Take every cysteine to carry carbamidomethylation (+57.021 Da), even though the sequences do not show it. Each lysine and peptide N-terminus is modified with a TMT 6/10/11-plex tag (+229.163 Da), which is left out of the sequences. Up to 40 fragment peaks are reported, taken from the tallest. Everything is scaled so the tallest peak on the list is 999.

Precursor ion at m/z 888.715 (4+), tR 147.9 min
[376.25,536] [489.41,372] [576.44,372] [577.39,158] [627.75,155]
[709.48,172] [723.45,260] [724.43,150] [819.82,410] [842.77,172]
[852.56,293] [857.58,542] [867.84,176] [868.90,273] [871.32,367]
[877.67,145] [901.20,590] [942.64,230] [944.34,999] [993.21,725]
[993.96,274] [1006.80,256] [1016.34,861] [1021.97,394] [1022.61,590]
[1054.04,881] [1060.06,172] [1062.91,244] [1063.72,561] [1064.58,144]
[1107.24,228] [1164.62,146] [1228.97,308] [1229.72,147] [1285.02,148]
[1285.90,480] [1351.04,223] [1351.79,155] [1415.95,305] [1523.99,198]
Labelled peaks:
376.25,y1+
576.44,y3+
489.41,y2+
1228.97,b18++
852.56,y5+
723.45,y4+
1006.80,b14++
1062.91,b15++
1351.04,b20++
577.39,y3+ iso1
627.75,b7++
724.43,y4+ iso1
1285.02,b19++
877.67,b12++
Candidate: LDKNPNLGEDQAEEISDELMEFSLK
Confidence: fairly high, 90%
Alternatives: n/a
Modifications: only the fixed ones
Explained intensity: 26%
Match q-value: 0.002
Protein: M-phase inducer phosphatase 3 (CDC25C, P30307)
Protein positions: 176-200
Species: Homo sapiens
Neutral mass: 3550.831 Da

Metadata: The sample was taken from Homo sapiens. Sample conditions: fraction: 2. The enzyme used for digestion was trypsin. Spectra were recorded on Orbitrap Fusion Lumos using CID fragmentation. Expect fragment mass errors of up to 0.5 m/z.